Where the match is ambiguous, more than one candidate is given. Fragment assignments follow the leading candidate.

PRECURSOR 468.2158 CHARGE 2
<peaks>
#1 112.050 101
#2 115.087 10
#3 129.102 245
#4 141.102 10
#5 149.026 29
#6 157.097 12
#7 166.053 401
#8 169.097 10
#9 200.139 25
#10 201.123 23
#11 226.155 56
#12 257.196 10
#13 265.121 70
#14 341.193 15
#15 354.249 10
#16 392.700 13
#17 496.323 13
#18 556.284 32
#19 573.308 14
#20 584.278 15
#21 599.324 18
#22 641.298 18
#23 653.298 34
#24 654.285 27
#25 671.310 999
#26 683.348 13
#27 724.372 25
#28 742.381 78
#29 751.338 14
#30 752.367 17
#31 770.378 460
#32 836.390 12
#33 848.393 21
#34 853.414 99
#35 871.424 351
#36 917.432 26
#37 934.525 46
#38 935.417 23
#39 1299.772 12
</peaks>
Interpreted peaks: {"166.05": "y_1", "265.12": "y_2", "751.34": "y_6", "848.39": "y_7", "341.19": "b_3", "556.28": "b_5", "671.31": "b_6", "770.38": "b_7", "201.12": "y_2-CH4SO", "653.30": "b_6-H2O", "654.29": "b_6-NH3", "752.37": "b_7-H2O", "157.10": "a_2", "742.38": "a_7", "935.42": "parent", "584.28": "int PRQSD", "683.35": "int PRQSDV"}
Interpretation: SPRQSDVM[+15.9949], probability 99%
Mods: oxidation on M8
Molecular formula: C36H62N12O15S
Calculated monoisotopic mass: 934.4178 Da
Mass error: -0.8 ppm
Intensity explained: 66%
Cleavages seen: 6 of 7
Organism: Homo sapiens
Neutral mass: 934.417 Da
Order not fixed by the main ion series: Q4-S5

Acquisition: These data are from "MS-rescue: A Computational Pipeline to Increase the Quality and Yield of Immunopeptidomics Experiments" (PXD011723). Sample source (organism): Homo sapiens. Proteolytic digestion was not part of the sample preparation. The instrument was Orbitrap Fusion Lumos.